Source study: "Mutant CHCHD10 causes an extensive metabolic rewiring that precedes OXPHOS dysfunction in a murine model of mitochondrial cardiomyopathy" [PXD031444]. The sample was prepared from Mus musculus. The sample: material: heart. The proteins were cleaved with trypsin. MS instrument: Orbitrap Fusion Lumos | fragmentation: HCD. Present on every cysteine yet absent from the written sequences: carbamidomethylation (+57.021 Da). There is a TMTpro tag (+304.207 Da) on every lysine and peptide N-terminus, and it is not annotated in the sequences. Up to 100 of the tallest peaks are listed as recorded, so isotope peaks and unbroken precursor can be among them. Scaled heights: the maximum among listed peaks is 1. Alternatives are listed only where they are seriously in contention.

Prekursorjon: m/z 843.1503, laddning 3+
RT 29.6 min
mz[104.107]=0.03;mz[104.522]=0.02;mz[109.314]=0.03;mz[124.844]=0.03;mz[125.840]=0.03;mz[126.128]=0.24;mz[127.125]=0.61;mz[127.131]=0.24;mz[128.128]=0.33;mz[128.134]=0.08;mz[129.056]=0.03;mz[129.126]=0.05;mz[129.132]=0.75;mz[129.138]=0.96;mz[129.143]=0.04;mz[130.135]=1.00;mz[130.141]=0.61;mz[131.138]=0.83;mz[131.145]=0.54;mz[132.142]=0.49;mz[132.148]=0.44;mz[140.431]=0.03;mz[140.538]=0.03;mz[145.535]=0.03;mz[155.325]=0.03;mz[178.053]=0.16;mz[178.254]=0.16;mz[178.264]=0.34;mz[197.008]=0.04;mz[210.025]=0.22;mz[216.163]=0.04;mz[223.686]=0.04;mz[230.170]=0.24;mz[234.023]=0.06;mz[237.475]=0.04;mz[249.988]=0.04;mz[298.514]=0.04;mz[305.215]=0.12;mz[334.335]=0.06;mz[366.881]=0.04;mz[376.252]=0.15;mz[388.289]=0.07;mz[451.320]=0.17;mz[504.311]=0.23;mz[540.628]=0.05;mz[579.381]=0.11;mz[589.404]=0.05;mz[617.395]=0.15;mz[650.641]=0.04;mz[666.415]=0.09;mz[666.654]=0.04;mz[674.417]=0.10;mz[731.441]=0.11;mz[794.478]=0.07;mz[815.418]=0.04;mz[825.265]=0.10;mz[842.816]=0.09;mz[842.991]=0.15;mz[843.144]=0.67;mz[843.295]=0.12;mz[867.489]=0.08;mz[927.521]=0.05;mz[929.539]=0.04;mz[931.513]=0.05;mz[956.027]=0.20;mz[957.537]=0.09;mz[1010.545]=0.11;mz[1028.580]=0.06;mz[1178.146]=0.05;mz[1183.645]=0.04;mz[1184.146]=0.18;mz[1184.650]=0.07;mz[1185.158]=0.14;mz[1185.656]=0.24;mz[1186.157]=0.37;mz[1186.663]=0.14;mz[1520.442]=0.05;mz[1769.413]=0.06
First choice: AQIGGPEAGKSEQSGAK
Confidence in the match: 0.99
Modified residues: only the fixed ones; Error: +2.7 ppm; Bond coverage: 12 of 16; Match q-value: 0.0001; Taxon: Mus musculus; Measured neutral mass: 2526.429 Da; Residues the ladder does not order: P6-E7, G9-K10, S11-E12, G15-A16
Peak identities: 126.13 reporter, 127.13 reporter, 127.13 reporter, 128.13 reporter, 128.13 reporter, 129.13 reporter, 129.13 reporter, 129.14 reporter, 129.14 reporter, 130.14 reporter, 130.14 reporter, 131.14 reporter, 131.15 reporter, 132.14 reporter, 132.15 reporter, 305.22 intact tag, 376.25 b1+, 451.32 y1+, 504.31 b2+, 579.38 y3+, 589.40 a3+, 617.40 b3+, 666.42 y4+, 674.42 b4+, 731.44 b5+, 794.48 y5+, 843.14 precursor+++, 867.49 b12++, 927.52 y13++, 929.54 a7+, 931.51 b13++, 956.03 y14++, 957.54 b7+, 1010.55 y7+, 1028.58 b8+